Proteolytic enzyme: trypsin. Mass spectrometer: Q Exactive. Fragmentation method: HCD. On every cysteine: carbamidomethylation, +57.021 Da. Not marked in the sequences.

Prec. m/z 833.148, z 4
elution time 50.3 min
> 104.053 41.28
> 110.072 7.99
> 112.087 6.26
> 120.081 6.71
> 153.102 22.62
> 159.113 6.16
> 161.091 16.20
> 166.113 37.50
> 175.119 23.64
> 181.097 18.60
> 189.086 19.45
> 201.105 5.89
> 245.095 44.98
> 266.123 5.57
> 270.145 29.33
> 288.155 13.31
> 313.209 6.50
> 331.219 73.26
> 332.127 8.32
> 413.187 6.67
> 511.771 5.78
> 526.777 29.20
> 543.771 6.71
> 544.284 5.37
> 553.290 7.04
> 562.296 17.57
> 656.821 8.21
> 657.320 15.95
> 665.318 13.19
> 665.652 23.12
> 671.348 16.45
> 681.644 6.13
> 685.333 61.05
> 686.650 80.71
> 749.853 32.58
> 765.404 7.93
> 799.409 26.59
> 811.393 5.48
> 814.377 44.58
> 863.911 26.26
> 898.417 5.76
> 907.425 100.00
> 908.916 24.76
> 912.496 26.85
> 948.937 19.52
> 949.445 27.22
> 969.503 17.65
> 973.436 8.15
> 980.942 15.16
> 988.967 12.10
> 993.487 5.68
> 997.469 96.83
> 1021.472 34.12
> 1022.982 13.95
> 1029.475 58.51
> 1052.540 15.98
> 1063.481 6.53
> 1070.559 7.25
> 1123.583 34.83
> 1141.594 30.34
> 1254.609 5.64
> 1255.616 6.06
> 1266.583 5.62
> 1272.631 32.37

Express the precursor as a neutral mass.
It is 3328.563 Da, since (m/z − 1.00728) × 4 gives that value.

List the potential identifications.
#1 TSVVFHQLGTAMPM(+15.99)SVEEGPECQGPVVDRR | 99%

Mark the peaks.
175.12 (y1) | 331.22 (y2) | 166.11 (y2++) | 543.77 (y9++) | 656.82 (y11++) | 685.33 (y12++) | 749.85 (y13++) | 814.38 (y14++) | 863.91 (y15++) | 907.43 (y16++) | 1029.48 (y18++) | 686.65 (y18+++) | 189.09 (b2) | 288.16 (b3) | 671.35 (b6) | 799.41 (b7) | 912.50 (b8) | 969.50 (b9) | 1070.56 (b10) | 1141.59 (b11) | 1272.63 (b12) | 313.21 (y2-H2O) | 898.42 (y16-H2O++) | 997.47 (y18-CH4SO++) | 270.15 (b3-H2O) | 1052.54 (b10-H2O) | 526.78 (b10-H2O++) | 1123.58 (b11-H2O) | 562.30 (b11-H2O++) | 1255.62 (b12-NH3) | 161.09 (a2) | 245.10 (internal PM(+15.99)) | 266.12 (internal HQ) | 332.13 (internal PM(+15.99)S) | 104.05 (imm M) | 110.07 (imm H) | 112.09 (imm R-NH3) | 120.08 (imm F)

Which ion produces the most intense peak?
You are looking at y16++ at m/z 907.425, which corresponds to the last 16 residues (SVEEGPECQGPVVDRR), charge 2+.